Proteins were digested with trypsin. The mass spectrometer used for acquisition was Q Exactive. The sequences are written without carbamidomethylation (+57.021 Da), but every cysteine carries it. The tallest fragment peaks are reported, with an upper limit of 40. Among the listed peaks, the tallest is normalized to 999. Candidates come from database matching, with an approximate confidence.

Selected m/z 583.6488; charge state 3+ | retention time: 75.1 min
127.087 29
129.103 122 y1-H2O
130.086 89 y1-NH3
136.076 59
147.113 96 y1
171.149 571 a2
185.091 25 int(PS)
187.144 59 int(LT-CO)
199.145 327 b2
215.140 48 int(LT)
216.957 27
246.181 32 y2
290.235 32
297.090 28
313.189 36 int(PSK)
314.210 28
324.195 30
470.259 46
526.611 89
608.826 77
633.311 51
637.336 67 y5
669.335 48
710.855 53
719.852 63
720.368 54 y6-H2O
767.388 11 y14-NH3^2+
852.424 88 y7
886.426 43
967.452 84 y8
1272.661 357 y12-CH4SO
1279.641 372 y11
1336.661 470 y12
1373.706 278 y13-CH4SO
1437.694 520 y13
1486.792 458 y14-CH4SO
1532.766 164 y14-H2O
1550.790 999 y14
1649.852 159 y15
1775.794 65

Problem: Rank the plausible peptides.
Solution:
- VVLTGPSKDNTPM[Oxidation]FVK (confidence 0.99)

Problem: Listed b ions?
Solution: b2.

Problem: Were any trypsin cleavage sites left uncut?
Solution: 1, located after K8.

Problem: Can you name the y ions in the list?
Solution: y1, y2, y5, y7, y8, y11, y12, y13, y14 and y15.